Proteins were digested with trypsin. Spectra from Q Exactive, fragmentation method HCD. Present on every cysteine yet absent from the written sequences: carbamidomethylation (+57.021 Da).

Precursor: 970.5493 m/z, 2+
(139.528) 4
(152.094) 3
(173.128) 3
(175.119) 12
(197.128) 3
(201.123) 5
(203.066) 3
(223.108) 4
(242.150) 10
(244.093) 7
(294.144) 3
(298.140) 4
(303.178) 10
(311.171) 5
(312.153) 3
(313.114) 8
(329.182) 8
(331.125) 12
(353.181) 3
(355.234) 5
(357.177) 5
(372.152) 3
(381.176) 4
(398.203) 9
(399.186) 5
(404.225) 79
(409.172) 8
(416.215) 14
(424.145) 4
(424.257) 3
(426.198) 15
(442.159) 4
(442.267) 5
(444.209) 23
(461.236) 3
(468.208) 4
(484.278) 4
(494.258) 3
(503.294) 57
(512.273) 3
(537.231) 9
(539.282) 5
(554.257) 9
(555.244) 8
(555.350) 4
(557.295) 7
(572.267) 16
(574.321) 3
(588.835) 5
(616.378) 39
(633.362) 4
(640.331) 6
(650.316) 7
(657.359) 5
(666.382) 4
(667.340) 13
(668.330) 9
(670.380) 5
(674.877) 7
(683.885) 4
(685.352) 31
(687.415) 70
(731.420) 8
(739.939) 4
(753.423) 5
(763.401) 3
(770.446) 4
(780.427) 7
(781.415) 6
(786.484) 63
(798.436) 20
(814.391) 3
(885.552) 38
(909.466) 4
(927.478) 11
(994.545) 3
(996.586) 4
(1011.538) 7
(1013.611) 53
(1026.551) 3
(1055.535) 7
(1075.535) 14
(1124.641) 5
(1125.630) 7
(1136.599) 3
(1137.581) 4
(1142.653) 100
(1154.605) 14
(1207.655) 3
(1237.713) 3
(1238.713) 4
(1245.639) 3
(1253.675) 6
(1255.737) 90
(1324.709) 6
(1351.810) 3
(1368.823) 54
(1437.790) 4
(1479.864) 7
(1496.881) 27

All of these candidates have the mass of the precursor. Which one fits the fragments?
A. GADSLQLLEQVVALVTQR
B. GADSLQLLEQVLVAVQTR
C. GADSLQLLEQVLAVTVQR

A, which is GADSLQLLEQVVALVTQR.

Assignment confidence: secure
What each peak is: y1+ (175.119), y2+ (303.178), y3+ (404.225), y4+ (503.294), y5+ (616.378), y6+ (687.415), y7+ (786.484), y8+ (885.552), y9+ (1013.611), y10+ (1142.653), y11+ (1255.737), y12+ (1368.823), y13+ (1496.881), b3+ (244.093), b4+ (331.125), b5+ (444.209), b6+ (572.267), b7+ (685.352), b8+ (798.436), b9+ (927.478), b10+ (1055.535), b11+ (1154.605), b12+ (1253.675), b13+ (1324.709), b14+ (1437.790), y9-NH3+ (996.586), y10-H2O+ (1124.641), y10-NH3+ (1125.630), y11-NH3+ (1238.713), y13-NH3+ (1479.864), y13-H2O++ (739.939), b4-H2O+ (313.114), b5-H2O+ (426.198), b6-H2O+ (554.257), b6-NH3+ (555.244), b7-H2O+ (667.340), b7-NH3+ (668.330), b8-H2O+ (780.427), b8-NH3+ (781.415), b9-H2O+ (909.466), b11-H2O+ (1136.599), b11-NH3+ (1137.581), a5+ (416.215), a7+ (657.359), a8+ (770.446), int SL-CO (173.128), int SL (201.123), int DS (203.066), int LQ (242.150), int SLQ-H2O (311.171), int SLQ (329.182), int LQL (355.234), int EQV (357.177), int SLQL (442.267), int QLLE (484.278)